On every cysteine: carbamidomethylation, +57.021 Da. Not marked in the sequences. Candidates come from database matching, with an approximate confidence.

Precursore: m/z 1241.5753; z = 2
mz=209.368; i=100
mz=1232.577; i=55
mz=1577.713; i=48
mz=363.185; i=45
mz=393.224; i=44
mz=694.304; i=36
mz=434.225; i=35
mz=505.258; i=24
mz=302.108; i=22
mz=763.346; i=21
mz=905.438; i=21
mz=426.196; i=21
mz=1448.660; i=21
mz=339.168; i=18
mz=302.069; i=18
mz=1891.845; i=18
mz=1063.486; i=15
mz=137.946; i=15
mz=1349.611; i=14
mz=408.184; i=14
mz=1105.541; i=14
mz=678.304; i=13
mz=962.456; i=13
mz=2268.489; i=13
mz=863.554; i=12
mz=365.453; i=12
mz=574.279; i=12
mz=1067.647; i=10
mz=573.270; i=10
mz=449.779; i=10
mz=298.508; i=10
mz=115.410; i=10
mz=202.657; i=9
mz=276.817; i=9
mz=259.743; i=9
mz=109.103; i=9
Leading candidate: EVQSFSNIEVEDDKVEEAASEK [almost certain, 99%]
Chemical formula: C104H164N26O44
Calculated mass: 2481.1395 Da
Precursor mass error: -1.4 ppm
Explained intensity: 50%
Cleavages seen: 11 of 21
Source protein: Cell division protein DivIVA (BSQ49_07445, A0A3Q8CYT3)
Residues: 191-212
Taxon: Liquorilactobacillus hordei
Precursor neutral mass: 2481.136 Da
Fragment ions: {"b3-H2O": 339.168, "y3": 363.185, "b4-H2O": 426.196, "y4": 434.225, "y5": 505.258, "b5-H2O": 573.270, "b6": 678.304, "y7": 763.346, "b8": 905.438, "y19++": 1063.486, "y10": 1105.541, "p-H2O++": 1232.577, "y12": 1349.611, "y13": 1448.660, "y14": 1577.713, "y17": 1891.845}

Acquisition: Sample conditions: organism: Liquorilactobacillus hordei; strain: TMW 1.1822; material: whole culture cells; treatment: none (single culture); time: 10 hour; medium: water kefir medium. Digestion protease: trypsin. The instrument was Q Exactive HF, and the fragmentation method was HCD.